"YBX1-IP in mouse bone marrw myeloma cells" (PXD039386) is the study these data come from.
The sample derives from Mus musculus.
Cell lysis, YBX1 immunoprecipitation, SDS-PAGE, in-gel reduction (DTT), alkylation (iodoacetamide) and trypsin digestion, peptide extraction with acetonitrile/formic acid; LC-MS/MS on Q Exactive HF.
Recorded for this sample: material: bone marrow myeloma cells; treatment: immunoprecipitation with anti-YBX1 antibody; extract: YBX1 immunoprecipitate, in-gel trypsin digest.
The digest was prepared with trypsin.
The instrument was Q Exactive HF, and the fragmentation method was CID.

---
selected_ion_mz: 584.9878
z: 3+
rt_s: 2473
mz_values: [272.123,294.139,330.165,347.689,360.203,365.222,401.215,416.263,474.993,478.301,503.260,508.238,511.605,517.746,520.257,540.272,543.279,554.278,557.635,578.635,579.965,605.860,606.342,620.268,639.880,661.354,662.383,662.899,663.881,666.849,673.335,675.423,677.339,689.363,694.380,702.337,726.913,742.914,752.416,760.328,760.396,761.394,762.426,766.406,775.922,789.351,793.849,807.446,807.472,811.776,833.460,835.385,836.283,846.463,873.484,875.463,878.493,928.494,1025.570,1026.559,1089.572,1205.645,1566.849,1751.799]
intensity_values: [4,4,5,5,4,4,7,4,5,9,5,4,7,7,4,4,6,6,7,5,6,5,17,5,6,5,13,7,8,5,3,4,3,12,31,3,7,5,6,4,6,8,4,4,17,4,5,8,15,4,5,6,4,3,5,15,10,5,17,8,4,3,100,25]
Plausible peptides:
1. SVNELK[Carbamidomethyl]FAISELFAK [0.90]
Modified residues: carbamidomethylation on K6 | Chemical formula: C81H129N19O24 | Monoisotopic mass: 1751.9458 Da | Precursor error: -2.4 ppm | Bonds covered: 11 of 14 | From protein: Nucleolin (Ncl, P09405) | Position in protein: 321-335 | Neutral mass: 1751.942 Da | Order not fixed by the main ion series: S10-E11, F13-K15
Explained peaks: ISE internal (330.165); y6(2+) (347.689); y3 (365.222); y4 (478.301); b5 (543.279); y11(2+) (662.383); y6-NH3 (677.339); y6 (694.380); y12(2+) (726.913); y7 (807.472); y14(2+) (833.460); b7 (875.463); y8 (878.493); b8-H2O (928.494); y9 (1025.570); y13 (1566.849)